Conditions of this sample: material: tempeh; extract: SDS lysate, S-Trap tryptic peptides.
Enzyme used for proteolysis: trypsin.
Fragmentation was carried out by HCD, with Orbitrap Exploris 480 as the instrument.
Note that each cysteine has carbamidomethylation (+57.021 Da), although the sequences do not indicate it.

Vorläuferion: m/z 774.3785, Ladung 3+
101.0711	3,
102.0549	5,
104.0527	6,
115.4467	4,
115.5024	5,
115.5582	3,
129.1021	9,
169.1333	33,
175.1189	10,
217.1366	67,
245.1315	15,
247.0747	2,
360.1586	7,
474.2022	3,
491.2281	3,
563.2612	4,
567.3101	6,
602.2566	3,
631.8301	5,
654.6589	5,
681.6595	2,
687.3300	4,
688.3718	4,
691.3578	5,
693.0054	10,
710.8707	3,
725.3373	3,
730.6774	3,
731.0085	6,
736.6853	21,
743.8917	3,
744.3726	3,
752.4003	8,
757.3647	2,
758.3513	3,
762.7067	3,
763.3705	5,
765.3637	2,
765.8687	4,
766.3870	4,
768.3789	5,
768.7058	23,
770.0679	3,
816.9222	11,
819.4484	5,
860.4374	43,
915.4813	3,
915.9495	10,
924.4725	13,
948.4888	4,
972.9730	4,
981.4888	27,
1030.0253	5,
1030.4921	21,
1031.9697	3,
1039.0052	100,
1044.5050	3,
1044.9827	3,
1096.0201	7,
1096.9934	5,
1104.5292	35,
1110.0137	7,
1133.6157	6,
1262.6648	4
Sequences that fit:
* IMDNQSEQLEGKEKKQMER	99%
Formula: C94H161N29O35S2 | Calculated monoisotopic mass: 2320.1151 Da | Explained intensity: 80% | Bonds covered: 15 of 18
Peak labels:
m/z 1039.0052: y17²⁺
m/z 217.1366: a2
m/z 860.4374: y14²⁺
m/z 1104.5292: y18²⁺
m/z 981.4888: y16²⁺
m/z 768.7058: parent-NH3³⁺
m/z 1030.4921: y17-NH3²⁺
m/z 736.6853: y18³⁺
m/z 245.1315: b2
m/z 924.4725: y15²⁺
m/z 816.9222: y13²⁺
m/z 175.1189: y1
m/z 915.9495: y15-NH3²⁺
m/z 693.0054: y17³⁺
m/z 752.4003: y12²⁺
m/z 1096.0201: y18-NH3²⁺
m/z 360.1586: b3
m/z 567.3101: y9²⁺
m/z 104.0527: imm. M
m/z 1133.6157: y9
m/z 102.0549: imm. E
m/z 631.8301: y10²⁺
m/z 691.3578: y5
m/z 768.3789: parent-H2O³⁺
m/z 819.4484: y6
m/z 654.6589: y16³⁺
m/z 972.9730: y16-NH3²⁺
m/z 563.2612: y4
m/z 688.3718: y11²⁺
m/z 687.3300: b12²⁺
m/z 948.4888: y7
m/z 1262.6648: y10
m/z 602.2566: b5
m/z 474.2022: b4
m/z 743.8917: y12-NH3²⁺
m/z 101.0711: imm. Q
m/z 247.0747: MD internal